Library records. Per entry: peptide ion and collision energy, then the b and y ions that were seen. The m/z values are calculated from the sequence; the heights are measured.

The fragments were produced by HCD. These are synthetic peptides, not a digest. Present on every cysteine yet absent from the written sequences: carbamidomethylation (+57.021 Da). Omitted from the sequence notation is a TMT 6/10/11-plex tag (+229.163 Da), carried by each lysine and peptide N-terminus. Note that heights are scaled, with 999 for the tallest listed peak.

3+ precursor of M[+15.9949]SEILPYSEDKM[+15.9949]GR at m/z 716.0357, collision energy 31
175.119 120 y1+
232.140 90 y2+
368.720 999 y4++
377.206 150 b1+
379.176 30 y3+
426.234 240 y5++
464.238 20 b2+
490.755 30 y6++
593.280 220 b3+
615.803 20 y8++
706.364 450 b4+
720.871 110 y10++
736.434 30 y4+
777.413 110 y11++
819.448 539 b5+
841.935 280 y12++
851.461 20 y5+
885.451 320 y13++
916.501 40 b6+
957.983 20 b12++
980.503 30 y6+
986.494 130 b13++
1067.535 70 y7+
1079.564 30 b7+
1166.596 50 b8+
1230.599 40 y8+
1295.639 30 b9+
1327.651 170 y9+
1410.666 170 b10+
1440.735 20 y10+

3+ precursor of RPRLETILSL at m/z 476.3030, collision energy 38
132.102 480 y1+
219.134 539 y2+
320.216 50 b3++
386.271 50 b1+
441.280 210 b5++
491.803 589 b6++
548.345 999 b7++
604.887 400 b8++
648.404 100 b9++
1095.684 20 b7+

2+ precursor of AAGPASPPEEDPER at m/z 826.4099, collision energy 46
175.119 559 y1+
301.207 330 b1+
304.162 30 y2+
372.244 220 b2+
401.214 999 y3+
429.266 250 b3+
516.241 20 y4+
526.319 40 b4+
597.356 140 b5+
645.284 20 y5+
684.388 100 b6+
871.379 20 y7+
968.432 30 y8+

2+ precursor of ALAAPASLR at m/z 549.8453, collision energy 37
175.119 569 y1+
288.203 50 y2+
301.207 330 b1+
375.235 30 y3+
414.291 260 b2+
446.272 20 y4+
485.328 420 b3+
543.325 210 y5+
556.366 999 b4+
614.362 130 y6+
653.418 40 b5+
685.399 300 y7+
724.456 240 b6+
798.483 400 y8+
811.488 290 b7+

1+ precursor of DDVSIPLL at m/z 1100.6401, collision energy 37
245.186 30 y2+
342.239 40 y3+
345.197 130 b1+
460.224 789 b2+
559.292 430 b3+
646.325 999 b4+
759.409 160 b5+
856.461 20 b6+
969.545 20 b7+

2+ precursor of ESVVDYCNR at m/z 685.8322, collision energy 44
175.119 649 y1+
289.162 120 y2+
359.213 330 b1+
446.245 470 b2+
449.193 50 y3+
545.313 549 b3+
612.256 999 y4+
644.382 210 b4+
727.283 80 y5+
759.409 949 b5+
826.351 50 y6+
922.472 90 b6+
925.420 50 y7+
1012.452 130 y8+
1196.546 50 b8+

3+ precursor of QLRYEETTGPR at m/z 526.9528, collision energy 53
175.119 390 y1+
272.172 130 y2+
314.211 180 b3++
329.193 220 y3+
358.229 999 b1+
395.742 40 b4++
430.241 170 y4+
460.264 190 b5++
471.313 310 b2+
524.785 120 b6++
531.289 180 y5+
575.309 30 b7++
660.331 90 y6+
789.374 60 y7+
952.437 60 y8+

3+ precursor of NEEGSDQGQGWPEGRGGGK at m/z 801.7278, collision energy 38
344.213 320 b1+
376.276 120 y1+
380.735 589 y6++
433.297 70 y2+
445.256 130 y7++
473.256 310 b2+
490.319 80 y3+
493.783 280 y8++
547.340 430 y4+
602.298 420 b3+
615.333 130 y10++
659.320 90 b4+
707.873 150 y12++
746.352 160 b5+
760.463 130 y6+
771.902 999 y13++
829.416 110 y14++
861.379 859 b6+
901.443 400 y16++
928.922 90 b15++
965.964 160 y17++
986.558 340 y8+
989.437 160 b7+
1030.485 120 y18++
1046.459 90 b8+
1174.517 160 b9+
1231.539 180 b10+

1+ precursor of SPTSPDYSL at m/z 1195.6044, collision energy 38
219.134 70 y2+
317.202 999 b1+
382.197 30 y3+
414.255 30 b2+
515.303 410 b3+
594.277 150 y5+
602.335 400 b4+
681.309 20 y6+
814.414 500 b6+
879.409 50 y8+
977.478 50 b7+
1064.510 30 b8+

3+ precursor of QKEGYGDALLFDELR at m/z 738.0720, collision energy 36
120.081 150 imm. F
175.119 440 y1+
288.203 549 y2+
358.229 130 b1+
417.246 440 y3+
422.768 200 b3++
451.279 150 b4++
532.273 60 y4+
532.811 130 b5++
561.321 90 b6++
618.835 999 b7++
654.353 589 b8++
679.341 130 y5+
710.895 679 b9++
767.438 300 b10++
792.425 160 y6+
840.972 40 b11++
844.529 30 b3+
898.485 290 b12++
905.509 90 y7+
927.994 80 y14++
963.006 100 b13++
976.546 370 y8+
1019.549 170 b14++
1091.573 50 y9+
1148.595 140 y10+
1236.662 30 b7+
1307.700 40 b8+
1311.658 40 y11+
1368.679 70 y12+
1420.784 40 b9+
1497.722 50 y13+